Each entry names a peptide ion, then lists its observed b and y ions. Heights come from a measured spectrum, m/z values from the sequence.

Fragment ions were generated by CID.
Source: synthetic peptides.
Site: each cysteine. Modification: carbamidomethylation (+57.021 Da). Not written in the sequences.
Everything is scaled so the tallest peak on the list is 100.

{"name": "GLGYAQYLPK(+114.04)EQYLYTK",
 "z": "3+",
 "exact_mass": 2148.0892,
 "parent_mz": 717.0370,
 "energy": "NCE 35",
 "peak_list": [[642.335, 100, "y9++"], [989.999, 22, "y15++"], [698.877, 21, "y10++"], [879.957, 15, "y13++"], [866.441, 14, "b8+"], [844.438, 10, "y12++"], [780.409, 9, "y11++"], [961.488, 9, "y14++"], [1283.663, 6, "y9+"], [687.371, 4, "y5+"], [944.472, 4, "y7+"], [411.224, 3, "y3+"], [753.357, 3, "b7+"], [815.430, 3, "y6+"], [391.198, 2, "b4+"], [462.235, 2, "b5+"], [524.308, 2, "y4+"], [593.809, 2, "y8++"], [603.319, 2, "b10++"], [228.134, 1, "b3+"], [590.293, 1, "b6+"], [731.870, 1, "b12++"], [951.475, 1, "b15++"]]}

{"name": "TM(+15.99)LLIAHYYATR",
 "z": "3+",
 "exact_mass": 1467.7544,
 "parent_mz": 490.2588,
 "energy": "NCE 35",
 "peak_list": [[610.843, 100, "y10++"], [554.301, 49, "y9++"], [249.090, 15, "b2+"], [441.217, 14, "y7++"], [497.759, 13, "y8++"], [673.330, 13, "y5+"], [405.698, 11, "y6++"], [362.174, 10, "b3+"], [398.723, 10, "b7++"], [510.267, 10, "y4+"], [684.361, 9, "y11++"], [475.258, 8, "b4+"], [347.204, 4, "y3+"], [480.255, 4, "b8++"], [810.389, 3, "y6+"], [588.343, 2, "b5+"], [659.380, 2, "b6+"], [881.426, 2, "y7+"], [175.119, 1, "y1+"], [276.167, 1, "y2+"], [597.305, 1, "b10++"], [647.829, 1, "b11++"], [796.439, 1, "b7+"]]}

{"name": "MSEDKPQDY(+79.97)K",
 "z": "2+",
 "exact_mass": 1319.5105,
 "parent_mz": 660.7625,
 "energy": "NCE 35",
 "peak_list": [[390.142, 100, "y2+"], [931.383, 91, "b8+"], [730.281, 67, "y5+"], [858.376, 24, "y6+"], [463.149, 22, "b4+"], [595.242, 21, "y9++"], [973.403, 17, "y7+"], [591.244, 12, "b5+"], [505.169, 8, "y3+"], [1174.412, 6, "b9+"], [816.356, 5, "b7+"], [1189.477, 5, "y9+"], [487.205, 4, "y7++"], [551.726, 4, "y8++"], [219.080, 3, "b2+"], [348.122, 3, "b3+"], [1102.445, 3, "y8+"], [429.691, 2, "y6++"], [688.297, 2, "b6+"]]}

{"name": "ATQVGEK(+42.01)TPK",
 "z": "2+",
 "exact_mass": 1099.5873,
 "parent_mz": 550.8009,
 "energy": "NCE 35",
 "peak_list": [[701.383, 100, "y6+"], [464.759, 53, "y8++"], [800.451, 43, "y7+"], [400.219, 33, "b4+"], [345.213, 24, "y3+"], [515.319, 22, "y4+"], [301.151, 20, "b3+"], [857.436, 18, "b8+"], [644.361, 16, "y5+"], [756.389, 16, "b7+"], [244.166, 13, "y2+"], [457.241, 10, "b5+"], [928.510, 8, "y8+"], [586.283, 7, "b6+"], [400.729, 5, "y7++"], [954.489, 2, "b9+"]]}

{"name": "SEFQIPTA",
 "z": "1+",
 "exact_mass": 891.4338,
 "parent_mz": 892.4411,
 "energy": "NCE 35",
 "peak_list": [[605.293, 100, "b5+"], [492.209, 11, "b4+"], [364.150, 4, "b3+"], [803.393, 4, "b7+"], [288.155, 2, "y3+"], [401.239, 2, "y4+"], [676.366, 2, "y6+"], [702.346, 2, "b6+"]]}